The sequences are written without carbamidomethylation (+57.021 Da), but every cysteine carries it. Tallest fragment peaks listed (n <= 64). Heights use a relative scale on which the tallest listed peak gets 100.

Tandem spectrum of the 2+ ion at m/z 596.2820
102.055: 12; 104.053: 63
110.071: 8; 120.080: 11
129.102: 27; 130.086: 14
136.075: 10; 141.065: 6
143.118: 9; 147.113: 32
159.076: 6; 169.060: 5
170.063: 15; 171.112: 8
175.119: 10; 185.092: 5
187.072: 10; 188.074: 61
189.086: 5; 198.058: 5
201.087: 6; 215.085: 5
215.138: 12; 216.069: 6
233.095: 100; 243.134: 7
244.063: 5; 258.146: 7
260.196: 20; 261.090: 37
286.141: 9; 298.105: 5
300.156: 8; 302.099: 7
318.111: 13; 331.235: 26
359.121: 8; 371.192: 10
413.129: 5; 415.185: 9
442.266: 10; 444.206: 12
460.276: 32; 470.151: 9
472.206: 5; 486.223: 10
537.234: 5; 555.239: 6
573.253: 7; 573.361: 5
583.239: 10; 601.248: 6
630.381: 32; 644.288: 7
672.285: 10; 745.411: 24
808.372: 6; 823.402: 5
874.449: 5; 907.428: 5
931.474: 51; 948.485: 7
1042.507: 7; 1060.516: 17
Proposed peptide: MEGEDGIEALK
Confidence: 99%
Modifications: none; Chemical formula: C49H82N12O20S; Mass error: +0.5 ppm; Backbone bonds with an ion: 10 of 10; Order not fixed by the main ion series: none
Assigned peaks:
immonium E 102.055
immonium M 104.053
y1-H2O 129.102
y1-NH3 130.086
internal-GI-CO 143.118
y1 147.113
internal-EG-CO 159.076
internal-EG-H2O 169.060
internal-GI 171.112
internal-EG 187.072
internal-EA 201.087
internal-IE-CO 215.138
a2 233.095
internal-IE 243.134
y2 260.196
b2 261.090
internal-DGI 286.141
internal-GIE 300.156
internal-GED 302.099
b3 318.111
y3 331.235
internal-GEDG 359.121
internal-GIEA 371.192
internal-EDGI 415.185
y4-H2O 442.266
y4 460.276
y5 573.361
y6 630.381
y7 745.411
y8 874.449
y9 931.474
y10-H2O 1042.507
y10 1060.516

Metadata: The data were collected using HCD fragmentation. Material: synthetic peptides.